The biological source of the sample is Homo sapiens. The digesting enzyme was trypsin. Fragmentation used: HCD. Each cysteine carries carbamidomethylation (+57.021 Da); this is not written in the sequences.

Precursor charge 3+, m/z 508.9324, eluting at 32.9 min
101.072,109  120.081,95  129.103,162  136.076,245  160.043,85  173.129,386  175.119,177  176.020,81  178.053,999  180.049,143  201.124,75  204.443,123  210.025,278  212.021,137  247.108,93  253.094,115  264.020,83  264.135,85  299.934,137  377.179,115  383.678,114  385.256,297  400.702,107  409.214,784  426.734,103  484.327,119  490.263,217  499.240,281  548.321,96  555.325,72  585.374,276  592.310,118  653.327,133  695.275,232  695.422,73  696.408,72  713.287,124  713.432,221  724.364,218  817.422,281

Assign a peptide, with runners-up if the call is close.
DHSNTGTVQTVPLR 0.99

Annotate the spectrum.
175.12 is y1, 385.26 is y3, 484.33 is y4, 585.37 is y5, 713.43 is y6, 253.09 is b2, 713.29 is b7, 695.42 is y6-H2O, 696.41 is y6-NH3, 695.28 is b7-H2O, 101.07 is imm(Q)

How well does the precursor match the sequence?
The theoretical m/z is 508.9303, which gives an error of +4.0 ppm.

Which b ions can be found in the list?
b2 and b7.

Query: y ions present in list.
y1, y3, y4, y5 and y6.

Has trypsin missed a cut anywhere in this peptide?
None were missed.